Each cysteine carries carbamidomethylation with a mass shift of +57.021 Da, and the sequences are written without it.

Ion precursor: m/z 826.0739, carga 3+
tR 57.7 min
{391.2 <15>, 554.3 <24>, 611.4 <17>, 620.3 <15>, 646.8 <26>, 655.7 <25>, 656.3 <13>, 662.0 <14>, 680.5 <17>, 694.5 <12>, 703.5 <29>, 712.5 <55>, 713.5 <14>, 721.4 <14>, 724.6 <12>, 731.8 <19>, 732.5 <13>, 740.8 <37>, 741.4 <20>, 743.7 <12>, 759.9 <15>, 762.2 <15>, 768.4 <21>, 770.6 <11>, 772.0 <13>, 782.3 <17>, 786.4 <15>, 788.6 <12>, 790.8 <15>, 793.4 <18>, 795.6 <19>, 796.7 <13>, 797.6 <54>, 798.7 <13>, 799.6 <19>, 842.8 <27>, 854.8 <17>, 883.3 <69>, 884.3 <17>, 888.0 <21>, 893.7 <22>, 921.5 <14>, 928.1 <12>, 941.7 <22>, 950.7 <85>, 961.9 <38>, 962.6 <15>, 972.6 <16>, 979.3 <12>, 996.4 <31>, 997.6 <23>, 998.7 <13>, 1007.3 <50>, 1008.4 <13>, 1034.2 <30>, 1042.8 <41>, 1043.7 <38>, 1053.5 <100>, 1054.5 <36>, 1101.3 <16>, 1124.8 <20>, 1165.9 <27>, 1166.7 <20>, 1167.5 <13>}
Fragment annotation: 391.2 (y3+), 554.3 (y4+), 620.3 (b12++), 712.5 (b14++), 724.6 (b7+), 740.8 (b15++), 768.4 (y6+), 797.6 (b16++), 883.3 (y7+), 884.3 (y7+ isotope), 961.9 (b19++), 996.4 (y8+), 1053.5 (y9+), 1054.5 (y9+ isotope), 1101.3 (b21++), 1165.9 (b22++)
Proposed peptides: {"SSQPKPVIDADTALGIDDVYDEK": 0.99}
Modifications: none
Calculated mass: 2475.2017 Da
Mass error: -0.7 ppm
Share of listed intensity explained: 37%
Bond coverage: 10 of 22
Source protein: Potassium voltage-gated channel subfamily KQT member 5 (Kcnq5, Q9JK45)
Neutral mass: 2475.200 Da

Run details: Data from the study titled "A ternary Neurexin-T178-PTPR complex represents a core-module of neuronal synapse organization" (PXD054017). Species listed for the study: Mus musculus and Rattus norvegicus. Conditions of this sample: material: brain membrane fraction; genotype: NRX3 knockout; treatment: affinity purification with anti-NRX3; method: Orbitrap Elite, CID top10. The protease here was trypsin. Note that fragmentation was by CID. Low-resolution MS/MS; allow 0.5 m/z on fragment masses.